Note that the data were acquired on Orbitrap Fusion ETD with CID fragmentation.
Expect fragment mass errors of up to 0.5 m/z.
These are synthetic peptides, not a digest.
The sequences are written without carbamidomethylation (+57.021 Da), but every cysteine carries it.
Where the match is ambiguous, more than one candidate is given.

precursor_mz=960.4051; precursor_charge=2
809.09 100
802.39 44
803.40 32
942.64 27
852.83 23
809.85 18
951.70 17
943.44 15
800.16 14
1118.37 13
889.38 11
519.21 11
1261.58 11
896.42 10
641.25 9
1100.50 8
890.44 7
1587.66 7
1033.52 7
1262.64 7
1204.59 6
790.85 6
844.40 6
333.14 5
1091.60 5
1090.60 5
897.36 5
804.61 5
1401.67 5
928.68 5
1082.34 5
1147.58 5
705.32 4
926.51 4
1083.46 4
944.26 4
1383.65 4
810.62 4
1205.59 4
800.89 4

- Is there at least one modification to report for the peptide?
  No, none to report.

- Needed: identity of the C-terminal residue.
  Arginine, written R.

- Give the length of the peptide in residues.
  The peptide is 23 residues long.

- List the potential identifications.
  ESSPGGGSGGGGGSSPGEADTGR - 99%

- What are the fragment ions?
  y20 2+ at 809.09; y8 at 802.39; y21 2+ at 852.83; precursor-H2O 2+ at 951.70; y20-H2O 2+ at 800.16; b15 at 1118.37; y9 at 889.38; y5 at 519.21; y15 at 1261.58; b8-H2O at 641.25; b15-H2O at 1100.50; y9 M+1 at 890.44; b20 at 1587.66; y11 at 1033.52; y15 M+1 at 1262.64; y14 at 1204.59; y3 at 333.14; b18 at 1401.67; y13 at 1147.58; y7 at 705.32; b13-H2O at 926.51; b18-H2O at 1383.65; y14 M+1 at 1205.59

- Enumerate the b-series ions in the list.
  b15, b18 and b20.

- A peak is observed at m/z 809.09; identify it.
  m/z 809.09 is labelled y20 2+, which refers to the last 20 residues (PGGGSGGGGGSSPGEADTGR), charge 2+.

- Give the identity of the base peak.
  m/z 809.09 is identified as y20 2+, representing the last 20 residues (PGGGSGGGGGSSPGEADTGR), charge 2+.